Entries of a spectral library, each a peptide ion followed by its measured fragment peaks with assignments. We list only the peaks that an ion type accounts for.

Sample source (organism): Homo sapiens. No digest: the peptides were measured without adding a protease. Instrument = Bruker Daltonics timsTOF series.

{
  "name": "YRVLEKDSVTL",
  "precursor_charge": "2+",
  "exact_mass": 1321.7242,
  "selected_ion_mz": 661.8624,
  "mz_values": [1322.718, 1163.634, 1090.582, 904.491, 1191.643, 532.300, 587.312, 789.461, 1174.622, 496.258, 1062.589, 1091.572, 991.514, 791.398, 320.162, 443.742, 233.143],
  "intensity_values": [999, 98, 92, 81, 76, 71, 66, 51, 33, 28, 22, 21, 20, 17, 15, 11, 10],
  "ion": ["precursor", "a10", "b9", "b7", "b10", "b4", "b10-H2O++", "b6", "b10-NH3", "b8++", "a9", "b9 isotope", "b8", "y7", "b2", "b7-H2O++", "y2"]
}
Reliability: secure, 99%

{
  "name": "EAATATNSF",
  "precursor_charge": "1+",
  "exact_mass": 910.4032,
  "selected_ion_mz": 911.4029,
  "mz_values": [894.376, 527.243, 728.319, 426.189, 746.319, 640.286, 623.277, 893.391, 444.213, 545.263, 521.227, 450.192, 468.203, 642.280, 539.246],
  "intensity_values": [999, 914, 587, 393, 341, 323, 321, 294, 285, 282, 258, 231, 152, 148, 139],
  "ion": ["precursor-NH3", "b6-H2O", "b8-H2O", "b5-H2O", "b8", "y6", "y6-NH3", "precursor-H2O", "b5", "b6", "y5-H2O", "y4-H2O", "y4", "b7-NH3", "y5"]
}
Reliability: secure, 99%

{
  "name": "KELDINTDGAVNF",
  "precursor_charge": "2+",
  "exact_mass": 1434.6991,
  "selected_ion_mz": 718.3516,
  "mz_values": [1057.509, 1156.578, 1048.476, 986.472, 280.125, 814.419, 599.334, 696.351, 1029.513, 263.096, 1040.485, 713.382, 1138.585, 1039.482, 968.466, 796.426, 929.439, 371.225, 912.409, 1128.564],
  "intensity_values": [999, 802, 721, 323, 277, 260, 205, 145, 116, 114, 93, 92, 90, 87, 78, 77, 73, 70, 68, 66],
  "ion": ["b10", "b11", "y10-NH3", "b9", "y2", "b7", "b5", "b6-NH3", "a10", "y2-NH3", "b10-NH3", "b6", "b11-H2O", "b10-H2O", "b9-H2O", "b7-H2O", "b8", "b3", "b8-NH3", "a11"]
}
Reliability: secure, 99%

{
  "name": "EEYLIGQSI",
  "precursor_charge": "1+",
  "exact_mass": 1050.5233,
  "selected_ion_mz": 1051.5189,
  "mz_values": [535.233, 422.147, 648.311, 517.226, 517.297, 507.240, 793.440, 920.436, 705.329, 630.380, 499.285, 620.323, 630.310, 386.190, 687.328, 1034.512, 775.428, 815.371, 404.210, 833.406, 347.190, 805.407, 412.253, 903.426],
  "intensity_values": [999, 481, 430, 363, 339, 249, 225, 221, 186, 169, 166, 158, 136, 131, 115, 109, 101, 101, 89, 82, 80, 73, 65, 61],
  "ion": ["b4", "b3", "b5", "b4-H2O", "y5", "a4", "y7", "b8", "b6", "y6", "y5-H2O", "a5", "b5-H2O", "y4-H2O", "b6-H2O", "precursor-NH3", "y7-H2O", "b7-H2O", "y4", "b7", "y3", "a7", "internal LIGQ", "b8-NH3"]
}
Reliability: secure, 99%

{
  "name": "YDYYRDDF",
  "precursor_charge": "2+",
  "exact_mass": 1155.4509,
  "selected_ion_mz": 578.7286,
  "mz_values": [878.363, 993.391, 715.298, 552.234, 991.376, 976.377, 279.093, 974.371, 598.262, 535.216, 550.222, 761.340, 251.099, 876.367, 697.283],
  "intensity_values": [999, 886, 548, 186, 127, 76, 58, 51, 43, 41, 41, 29, 28, 27, 22],
  "ion": ["y6", "y7", "y5", "y4", "b7", "y7-NH3", "b2", "b7-NH3", "internal DYYR", "y4-NH3", "internal YRDD", "b5", "a2", "b6", "y5-H2O"]
}
Reliability: secure, 99%